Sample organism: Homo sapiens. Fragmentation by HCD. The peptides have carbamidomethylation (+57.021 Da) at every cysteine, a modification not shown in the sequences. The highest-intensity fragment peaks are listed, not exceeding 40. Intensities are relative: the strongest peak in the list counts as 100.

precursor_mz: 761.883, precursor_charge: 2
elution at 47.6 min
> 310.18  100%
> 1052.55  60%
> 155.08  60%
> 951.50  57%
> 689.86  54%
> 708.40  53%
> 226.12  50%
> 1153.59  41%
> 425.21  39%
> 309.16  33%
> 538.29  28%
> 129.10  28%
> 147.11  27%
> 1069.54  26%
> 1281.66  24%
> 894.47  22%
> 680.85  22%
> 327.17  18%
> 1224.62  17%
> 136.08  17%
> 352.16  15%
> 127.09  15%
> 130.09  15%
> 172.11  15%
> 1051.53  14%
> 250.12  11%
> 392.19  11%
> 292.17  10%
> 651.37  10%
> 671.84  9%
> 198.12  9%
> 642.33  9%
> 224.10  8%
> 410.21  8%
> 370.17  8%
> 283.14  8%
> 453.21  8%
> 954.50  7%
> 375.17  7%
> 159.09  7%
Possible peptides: {"GSPGATTGWGLLDYK": "99%"}
Modifications: none
Calculated monoisotopic mass: 1521.7464 Da
Taxon: Homo sapiens
Stretches of unproven order: G1-S2
Peak labels: 127.09 is int(PG-28) | 129.10 is y(1)-18 | 130.09 is y(1)-17 | 136.08 is immonium Y | 147.11 is y(1) | 155.08 is int(PG) | 159.09 is immonium W | 224.10 is b(3)-18 | 226.12 is int(PGA) | 292.17 is y(2)-18 | 310.18 is y(2) | 327.17 is int(PGAT) | 352.16 is b(5)-18 | 370.17 is b(5) | 425.21 is y(3) | 453.21 is b(6)-18 | 538.29 is y(4) | 651.37 is y(5) | 680.85 is y(13)-18^2 | 689.86 is y(13)^2 | 708.40 is y(6) | 894.47 is y(7) | 951.50 is y(8) | 1052.55 is y(9) | 1153.59 is y(10) | 1224.62 is y(11) | 1281.66 is y(12)